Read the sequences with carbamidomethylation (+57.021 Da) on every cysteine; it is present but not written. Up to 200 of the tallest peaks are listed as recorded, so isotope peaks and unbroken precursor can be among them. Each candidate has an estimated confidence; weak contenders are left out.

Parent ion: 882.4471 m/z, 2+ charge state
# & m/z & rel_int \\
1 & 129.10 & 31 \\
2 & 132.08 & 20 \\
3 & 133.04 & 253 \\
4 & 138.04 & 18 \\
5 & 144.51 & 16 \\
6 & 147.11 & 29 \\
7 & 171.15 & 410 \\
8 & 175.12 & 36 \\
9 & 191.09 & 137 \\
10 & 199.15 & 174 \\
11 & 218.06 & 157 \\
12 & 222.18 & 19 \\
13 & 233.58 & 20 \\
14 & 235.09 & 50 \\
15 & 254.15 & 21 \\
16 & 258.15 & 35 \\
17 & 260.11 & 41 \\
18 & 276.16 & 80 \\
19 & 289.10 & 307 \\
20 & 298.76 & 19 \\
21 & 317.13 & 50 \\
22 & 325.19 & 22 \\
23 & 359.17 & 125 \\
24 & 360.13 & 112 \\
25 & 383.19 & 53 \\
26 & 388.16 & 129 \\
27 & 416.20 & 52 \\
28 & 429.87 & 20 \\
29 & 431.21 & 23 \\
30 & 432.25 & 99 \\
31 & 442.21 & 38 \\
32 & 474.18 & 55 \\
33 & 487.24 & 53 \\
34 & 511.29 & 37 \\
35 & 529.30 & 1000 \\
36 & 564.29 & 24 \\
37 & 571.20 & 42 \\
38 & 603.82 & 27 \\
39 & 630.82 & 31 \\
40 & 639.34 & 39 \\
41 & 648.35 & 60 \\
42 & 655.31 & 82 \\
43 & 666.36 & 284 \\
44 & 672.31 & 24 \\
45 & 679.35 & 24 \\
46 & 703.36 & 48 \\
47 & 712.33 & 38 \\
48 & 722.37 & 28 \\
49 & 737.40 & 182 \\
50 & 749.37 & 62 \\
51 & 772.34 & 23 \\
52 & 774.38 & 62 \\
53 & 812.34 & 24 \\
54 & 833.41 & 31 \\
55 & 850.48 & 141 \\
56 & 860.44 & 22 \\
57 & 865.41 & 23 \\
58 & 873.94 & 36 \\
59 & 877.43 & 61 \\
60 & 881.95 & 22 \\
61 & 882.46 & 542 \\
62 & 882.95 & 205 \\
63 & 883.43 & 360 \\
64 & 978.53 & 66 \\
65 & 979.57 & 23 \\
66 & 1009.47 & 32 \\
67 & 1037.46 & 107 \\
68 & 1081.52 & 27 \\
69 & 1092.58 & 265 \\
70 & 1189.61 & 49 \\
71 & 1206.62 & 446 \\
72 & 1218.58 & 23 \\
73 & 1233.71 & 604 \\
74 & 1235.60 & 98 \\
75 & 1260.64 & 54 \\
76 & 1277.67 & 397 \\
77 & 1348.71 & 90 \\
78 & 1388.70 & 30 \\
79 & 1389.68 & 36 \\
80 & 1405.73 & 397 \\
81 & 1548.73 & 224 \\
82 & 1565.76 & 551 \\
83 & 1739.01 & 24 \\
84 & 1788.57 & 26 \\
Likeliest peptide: VVCGAANNQLAHPGVEK (99%)
Modifications: only the fixed ones; Monoisotopic mass: 1762.8785 Da; Explained intensity: 70%; Cleavages seen: 15 of 16; From protein: Valine dehydrogenase (vdh5, A0ABY3Z313); Species: Streptomyces rimosus; Observed mass: 1762.880 Da; Residues the ladder does not order: none
Fragment ions:
147.11,y1
276.16,y2
432.25,y4
529.30,y5
666.36,y6
737.40,y7
850.48,y8
978.53,y9
1092.58,y10
1206.62,y11
603.82,y11++
1277.67,y12
639.34,y12++
1348.71,y13
1405.73,y14
703.36,y14++
1565.76,y15
199.15,b2
359.17,b3
416.20,b4
487.24,b5
672.31,b7
1235.60,b12
1389.68,b14
129.10,y1-H2O
258.15,y2-H2O
511.29,y5-H2O
648.35,y6-H2O
1189.61,y11-NH3
1260.64,y12-NH3
630.82,y12-NH3++
1388.70,y14-NH3
1548.73,y15-NH3
774.38,y15-H2O++
1081.52,b11-NH3
1218.58,b12-NH3
171.15,a2
873.94,parent-NH3++
218.06,int CG
254.15,int PGV
260.11,int VC
289.10,int CGA
317.13,int VCG
360.13,int CGAA
383.19,int PGVE
388.16,int VCGA
133.04,imm(C(cam))

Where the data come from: Sampled organism(s): Streptomyces rimosus subsp. rimosus. The sample: material: cells. The protein sample was treated with trypsin for digestion. Spectra were acquired on Q Exactive HF. These are deconvoluted peaks, so an ion of higher charge, the precursor included, can appear at its 1+ m/z.